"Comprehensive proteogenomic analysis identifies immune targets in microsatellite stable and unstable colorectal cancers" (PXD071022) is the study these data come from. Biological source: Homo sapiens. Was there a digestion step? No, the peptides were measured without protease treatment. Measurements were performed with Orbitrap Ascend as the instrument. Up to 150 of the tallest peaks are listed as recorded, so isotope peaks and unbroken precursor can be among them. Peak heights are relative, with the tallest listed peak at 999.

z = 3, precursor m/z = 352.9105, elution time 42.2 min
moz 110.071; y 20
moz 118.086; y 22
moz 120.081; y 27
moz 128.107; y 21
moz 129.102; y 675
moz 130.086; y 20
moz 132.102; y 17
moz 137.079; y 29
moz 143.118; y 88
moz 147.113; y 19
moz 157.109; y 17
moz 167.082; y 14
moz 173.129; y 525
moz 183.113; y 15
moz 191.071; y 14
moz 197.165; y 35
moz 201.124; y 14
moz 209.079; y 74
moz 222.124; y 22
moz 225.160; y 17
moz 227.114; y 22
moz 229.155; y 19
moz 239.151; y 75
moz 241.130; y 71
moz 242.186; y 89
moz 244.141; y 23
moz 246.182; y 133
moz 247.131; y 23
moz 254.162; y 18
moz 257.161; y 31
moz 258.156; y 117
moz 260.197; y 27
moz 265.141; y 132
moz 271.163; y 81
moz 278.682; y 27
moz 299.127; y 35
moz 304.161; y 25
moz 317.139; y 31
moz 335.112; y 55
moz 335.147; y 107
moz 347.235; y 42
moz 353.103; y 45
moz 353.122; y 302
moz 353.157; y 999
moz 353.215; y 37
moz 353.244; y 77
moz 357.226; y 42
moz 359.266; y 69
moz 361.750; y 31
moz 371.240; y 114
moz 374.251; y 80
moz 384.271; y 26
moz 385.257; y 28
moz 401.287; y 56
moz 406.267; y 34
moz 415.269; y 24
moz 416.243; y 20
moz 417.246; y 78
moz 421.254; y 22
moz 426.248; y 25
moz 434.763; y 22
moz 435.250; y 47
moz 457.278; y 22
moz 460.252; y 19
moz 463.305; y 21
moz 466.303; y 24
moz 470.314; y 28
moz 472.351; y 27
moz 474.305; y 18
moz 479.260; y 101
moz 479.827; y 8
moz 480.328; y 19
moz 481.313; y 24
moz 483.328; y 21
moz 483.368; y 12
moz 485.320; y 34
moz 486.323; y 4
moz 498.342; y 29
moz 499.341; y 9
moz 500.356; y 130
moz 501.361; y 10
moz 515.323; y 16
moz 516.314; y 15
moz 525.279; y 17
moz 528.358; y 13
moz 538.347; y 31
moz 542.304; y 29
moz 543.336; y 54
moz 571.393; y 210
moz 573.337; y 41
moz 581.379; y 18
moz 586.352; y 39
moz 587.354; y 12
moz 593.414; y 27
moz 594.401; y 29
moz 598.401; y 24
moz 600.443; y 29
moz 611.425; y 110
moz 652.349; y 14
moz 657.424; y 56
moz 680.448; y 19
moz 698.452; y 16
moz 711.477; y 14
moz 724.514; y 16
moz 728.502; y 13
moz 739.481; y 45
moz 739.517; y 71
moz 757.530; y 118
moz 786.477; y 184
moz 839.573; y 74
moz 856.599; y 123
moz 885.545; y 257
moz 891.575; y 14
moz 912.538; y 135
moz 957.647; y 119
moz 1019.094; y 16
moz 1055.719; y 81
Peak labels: y(1) 118.086, a(2) 173.129, b(2)-H2O 183.113, b(2) 201.124, y(2)-NH3 229.155, y(2) 246.182, prec-NH3+++ 347.235, y(3) 359.266, b(4) 457.278, y(4) 472.351, y(5) 600.443, b(6)-H2O 680.448, b(6) 698.452, y(6)-NH3 711.477, y(6) 728.502, y(7)-NH3 839.573, y(7) 856.599
Suggested sequence: SLKQKILKV (confidence 0.99)
Modifications: none
Molecular formula: C49H93N13O12
Backbone bonds with an ion: 7 of 8
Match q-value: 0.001
Source protein: Transmembrane and coiled-coil domain protein 3 (TMCC3, Q9ULS5)
Protein's organism: Homo sapiens
Stretches of unproven order: S1-L2
Probable co-eluting peptide: TRVKAVRIL (3+), giving y(1) 132.102, b(2) 258.156, b(3) 357.226, y(3) 401.287, b(4) 485.320, y(4) 500.356, y(5) 571.393